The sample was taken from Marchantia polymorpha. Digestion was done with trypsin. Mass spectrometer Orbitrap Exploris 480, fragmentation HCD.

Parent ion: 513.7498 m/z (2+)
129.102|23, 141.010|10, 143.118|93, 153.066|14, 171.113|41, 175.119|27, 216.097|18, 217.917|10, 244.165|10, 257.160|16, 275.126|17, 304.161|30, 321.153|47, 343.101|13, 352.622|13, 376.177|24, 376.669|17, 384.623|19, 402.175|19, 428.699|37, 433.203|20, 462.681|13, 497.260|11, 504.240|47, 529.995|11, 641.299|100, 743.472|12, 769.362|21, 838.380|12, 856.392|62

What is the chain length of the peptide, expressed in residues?
Residue count: 9.

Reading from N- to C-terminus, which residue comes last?
Arginine, R.

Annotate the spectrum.
  175.119 y1 +R
  304.161 y2 +E
  433.203 y3 +E
  504.240 y4 +A
  641.299 y5 +H
  321.153 y5 2+
  769.362 y6 +Q
  856.392 y7 +S
  428.699 y7 2+
  171.113 b2 +GL
  376.177 y6-H2O 2+
  376.669 y6-NH3 2+
  838.380 y7-H2O
  143.118 a2
  216.097 SQ internal

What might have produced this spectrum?
GLSQHAEER [0.99]

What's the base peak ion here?
m/z 641.299, ion y5, the last 5 residues (HAEER), charge 1+.

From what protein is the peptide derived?
Importin N-terminal domain-containing protein (AXG93_2018s1160, A0A176WD03), residues 1290 to 1298; it is shared, with other genes numbering 1.

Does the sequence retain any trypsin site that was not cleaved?
Zero missed sites.

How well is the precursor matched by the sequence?
Calculated m/z: 513.7518; error: -3.9 ppm.